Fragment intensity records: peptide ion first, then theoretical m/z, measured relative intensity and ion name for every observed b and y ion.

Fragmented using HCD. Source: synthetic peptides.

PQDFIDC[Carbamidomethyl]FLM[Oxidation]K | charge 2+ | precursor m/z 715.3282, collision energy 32
147.11  28 "y1"
226.12  100 "b2"
294.15  46 "y2"
341.15  93 "b3"
407.23  32 "y3"
488.21  42 "b4"
554.30  9 "y4"
601.30  10 "b5"
714.33  28 "y5"
716.33  23 "b6"
829.36  46 "y6"
876.36  11 "b7"
942.44  21 "y7"
1023.42  10 "b8"
1089.51  17 "y8"
1204.54  39 "y9"
1332.60  9 "y10"

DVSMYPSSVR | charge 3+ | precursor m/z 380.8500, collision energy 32
175.12  56 "y1"
215.10  38 "b2"
273.16  35 "y5(2+)"
274.19  5 "y2"
302.13  47 "b3"
354.69  4 "y6(2+)"
361.22  16 "y3"
420.21  29 "y7(2+)"
448.25  73 "y4"
545.30  100 "y5"
708.37  13 "y6"

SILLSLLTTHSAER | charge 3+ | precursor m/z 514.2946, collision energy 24
175.12  1 "y1"
201.12  28 "b2"
300.15  1 "y5(2+)"
304.16  1 "y2"
314.21  15 "b3"
350.67  1 "y6(2+)"
375.20  1 "y3"
401.20  3 "y7(2+)"
427.29  3 "b4"
457.74  5 "y8(2+)"
462.23  1 "y4"
514.28  27 "y9(2+)"
557.80  40 "y10(2+)"
599.29  1 "y5"
614.34  42 "y11(2+)"
670.88  100 "y12(2+)"
700.34  1 "y6"
801.38  3 "y7"
914.47  2 "y8"
1114.59  1 "y10"

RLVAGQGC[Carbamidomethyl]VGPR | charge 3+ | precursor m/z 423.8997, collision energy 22
175.12  2 "y1"
214.63  6 "y4(2+)"
220.65  1 "b4(2+)"
249.16  8 "b5(2+)"
270.19  2 "b2"
272.17  11 "y2"
294.65  16 "y5(2+)"
313.19  15 "b6(2+)"
323.16  9 "y6(2+)"
329.19  100 "y3"
341.70  23 "b7(2+)"
369.26  27 "b3"
387.19  4 "y7(2+)"
415.70  1 "y8(2+)"
421.72  7 "b8(2+)"
428.26  79 "y4"
440.30  37 "b4"
451.22  2 "y9(2+)"
497.32  36 "b5"
588.29  31 "y5"
625.38  32 "b6"
645.31  75 "y6"
682.40  24 "b7"
842.43  18 "b8"

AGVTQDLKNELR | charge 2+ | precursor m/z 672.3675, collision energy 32
129.07  4 "b2"
175.12  28 "y1"
228.13  29 "b3"
288.20  57 "y2"
329.18  24 "b4"
386.74  6 "y6(2+)"
417.25  11 "y3"
444.25  4 "y7(2+)"
457.24  4 "b5"
508.28  16 "y8(2+)"
528.77  2 "b10(2+)"
531.29  46 "y4"
558.80  100 "y9(2+)"
572.27  11 "b6"
608.34  22 "y10(2+)"
636.85  20 "y11(2+)"
659.38  52 "y5"
685.35  5 "b7"
772.47  57 "y6"
887.49  89 "y7"
1015.55  61 "y8"
1056.53  11 "b10"
1116.60  65 "y9"
1169.62  4 "b11"

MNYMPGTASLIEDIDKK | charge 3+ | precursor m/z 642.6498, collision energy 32
147.11  9 "y1"
246.09  54 "b2"
275.21  19 "y2"
390.23  6 "y3"
409.15  45 "b3"
503.32  8 "y4"
616.84  5 "y11(2+)"
618.35  8 "y5"
645.35  8 "y12(2+)"
693.88  100 "y13(2+)"
747.39  18 "y6"
759.40  20 "y14(2+)"
860.47  19 "y7"
973.56  11 "y8"
1060.59  17 "y9"
1131.63  9 "y10"
1232.67  1 "y11"
1289.69  6 "y12"
1386.75  14 "y13"

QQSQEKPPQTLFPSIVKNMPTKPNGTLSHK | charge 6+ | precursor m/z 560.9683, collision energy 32
147.11  15 "y1"
257.12  13 "b2"
284.17  9 "y2"
344.16  6 "b3"
371.20  8 "y3"
393.89  3 "y11(3+)"
413.71  5 "b7(2+)"
427.23  24 "y8(2+)"
462.23  9 "b8(2+)"
491.28  7 "y9(2+)"
526.26  15 "b9(2+)"
551.30  7 "y15(3+)"
576.79  23 "b10(2+)"
589.00  7 "y16(3+)"
590.33  35 "y11(2+)"
618.01  27 "y17(3+)"
633.33  11 "b11(2+)"
650.36  100 "y18(3+)"
655.85  9 "y12(2+)"
684.37  7 "b18(3+)"
699.38  31 "y19(3+)"
706.86  3 "b12(2+)"
712.87  14 "y13(2+)"
756.40  6 "y7"
776.92  16 "y14(2+)"
826.45  16 "y15(2+)"
853.45  40 "y8"
855.45  5 "b15(2+)"
882.99  5 "y16(2+)"
923.46  5 "b8"
926.51  9 "y17(2+)"
975.04  3 "y18(2+)"
981.55  3 "y9"
1179.65  6 "y11"

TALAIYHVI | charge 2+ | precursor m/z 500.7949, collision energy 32
132.10  44 "y1"
173.09  100 "b2"
286.18  35 "b3"
368.23  37 "y3"
531.29  20 "y4"
644.38  28 "y5"
715.41  35 "y6"
828.50  19 "y7"

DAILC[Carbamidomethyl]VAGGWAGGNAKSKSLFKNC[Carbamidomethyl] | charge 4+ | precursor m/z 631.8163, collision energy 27
179.05  53 "y1"
187.07  31 "b2"
293.09  5 "y2"
300.16  65 "b3"
413.24  13 "b4"
421.19  5 "y3"
470.91  2 "y13(3+)"
492.25  3 "y8(2+)"
494.59  8 "y14(3+)"
556.62  3 "y15(3+)"
568.25  4 "y4"
573.27  6 "b5"
575.62  7 "y16(3+)"
594.63  27 "y17(3+)"
618.31  42 "y18(3+)"
651.33  31 "y19(3+)"
672.34  5 "b6"
677.35  7 "y12(2+)"
704.68  100 "y20(3+)"
705.86  46 "y13(2+)"
741.38  52 "y14(2+)"
742.37  88 "y21(3+)"
743.38  25 "b7"
768.37  6 "y6"
780.06  11 "y22(3+)"
834.42  10 "y15(2+)"
862.93  12 "y16(2+)"
891.44  52 "y17(2+)"
926.96  79 "y18(2+)"
976.49  36 "y19(2+)"
983.50  4 "y8"
1056.51  7 "y20(2+)"

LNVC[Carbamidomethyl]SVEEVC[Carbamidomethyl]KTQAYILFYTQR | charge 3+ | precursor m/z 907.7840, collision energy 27
175.12  19 "y1"
228.13  100 "b2"
327.20  37 "b3"
404.23  15 "y3"
487.23  6 "b4"
567.29  37 "y4"
574.27  8 "b5"
714.36  55 "y5"
766.42  8 "y12(2+)"
809.88  11 "b14(2+)"
827.44  61 "y6"
846.43  14 "y13(2+)"
891.41  10 "b15(2+)"
931.42  11 "b8"
940.53  36 "y7"
960.49  18 "y15(2+)"
1025.01  33 "y16(2+)"
1103.59  43 "y8"
1118.06  44 "y18(2+)"
1174.63  36 "y9"
1190.52  9 "b10"
1198.07  45 "y19(2+)"
1247.61  31 "y20(2+)"
1302.68  12 "y10"
1304.63  12 "y21(2+)"
1403.73  14 "y11"

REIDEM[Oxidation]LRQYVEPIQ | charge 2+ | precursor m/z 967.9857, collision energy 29
147.08  7 "y1"
357.21  23 "y3"
399.24  5 "b3"
486.26  7 "y4"
514.26  100 "b4"
643.30  11 "b5"
725.36  7 "b11(2+)"
789.88  80 "b12(2+)"
894.95  16 "b14(2+)"
1292.67  8 "y10"
1421.71  42 "y11"

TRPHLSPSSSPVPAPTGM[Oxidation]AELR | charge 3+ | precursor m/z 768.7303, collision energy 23
175.12  6 "y1"
288.20  5 "y2"
445.72  41 "y8(2+)"
525.77  14 "b10(2+)"
529.77  100 "y10(2+)"
574.30  18 "b11(2+)"
623.83  77 "b12(2+)"
627.83  8 "y12(2+)"
672.36  6 "b13(2+)"
692.38  4 "b6"
707.88  25 "b14(2+)"
714.86  4 "y14(2+)"
806.90  6 "y16(2+)"
806.93  6 "b16(2+)"
890.44  29 "y8"
961.48  7 "y9"
1050.53  13 "b10"
1058.53  73 "y10"
1246.65  52 "b12"
1414.74  6 "b14"

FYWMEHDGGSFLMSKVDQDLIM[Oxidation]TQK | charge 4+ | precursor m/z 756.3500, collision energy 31
147.11  41 "y1"
275.17  26 "y2"
311.14  86 "b2"
376.22  59 "y3"
497.22  11 "b3"
518.26  11 "y13(3+)"
523.25  73 "y4"
636.34  67 "y5"
667.85  19 "y11(2+)"
711.37  60 "y12(2+)"
749.42  32 "y6"
776.89  86 "y13(2+)"
799.05  14 "y21(3+)"
833.43  34 "y14(2+)"
842.73  30 "y22(3+)"
864.45  38 "y7"
904.75  100 "y23(3+)"
906.97  17 "y15(2+)"
950.48  14 "y16(2+)"
959.11  29 "y24(3+)"
959.43  47 "b24(3+)"
978.99  8 "y17(2+)"
992.51  41 "y8"
1007.50  31 "y18(2+)"
1065.02  31 "y19(2+)"
1107.54  78 "y9"
1123.43  10 "b9"
1133.55  27 "y20(2+)"
1137.49  20 "b19(2+)"
1198.07  13 "y21(2+)"
1206.60  57 "y10"
1210.46  29 "b10"
1263.59  11 "y22(2+)"
1357.53  9 "b11"
1421.73  11 "y12"

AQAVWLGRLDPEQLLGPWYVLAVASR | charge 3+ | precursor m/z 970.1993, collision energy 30
136.07  8 "immonium Y"
175.12  14 "y1"
200.10  32 "b2"
262.15  4 "y2"
271.14  40 "b3"
333.19  13 "y3"
370.21  11 "b4"
432.26  10 "y4"
503.29  18 "y5"
556.29  9 "b5"
581.32  18 "y10(2+)"
616.38  20 "y6"
669.37  4 "b6"
715.45  23 "y7"
732.88  22 "b13(2+)"
789.43  16 "b14(2+)"
874.48  4 "b16(2+)"
878.51  31 "y8"
882.49  3 "b8"
1064.59  9 "y9"
1097.58  8 "b19(2+)"
1110.61  100 "b10"
1161.64  48 "y10"
1218.66  86 "y11"
1270.19  15 "y22(2+)"
1319.73  8 "y23(2+)"
1331.75  22 "y12"
1336.70  7 "b12"
1690.93  4 "b15"
1747.95  4 "b16"